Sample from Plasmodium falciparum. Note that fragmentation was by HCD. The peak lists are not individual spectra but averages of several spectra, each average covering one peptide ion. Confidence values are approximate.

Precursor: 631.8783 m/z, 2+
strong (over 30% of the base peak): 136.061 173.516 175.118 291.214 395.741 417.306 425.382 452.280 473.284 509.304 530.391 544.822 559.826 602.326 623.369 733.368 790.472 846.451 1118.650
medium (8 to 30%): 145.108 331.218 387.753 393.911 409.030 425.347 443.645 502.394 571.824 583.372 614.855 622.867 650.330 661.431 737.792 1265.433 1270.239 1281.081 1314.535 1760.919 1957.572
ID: (+144.10)-K(+144.10)IMEINAR - near certain
PTMs: an iTRAQ 4-plex tag on the N-terminus and an iTRAQ 4-plex tag on K1
Calculated mass: 1261.7420 Da
Ion assignments:
mz,ion
473.28,y4
846.45,y7
733.37,y6
790.47,b4
509.30,b6++
530.39,b2
623.37,p-NH3++
395.74,b4++
602.33,y5
417.31,b1
544.82,b7++
175.12,y1
452.28,b5++
622.87,p-H2O++
661.43,b3
502.39,a2
145.11,cleaved tag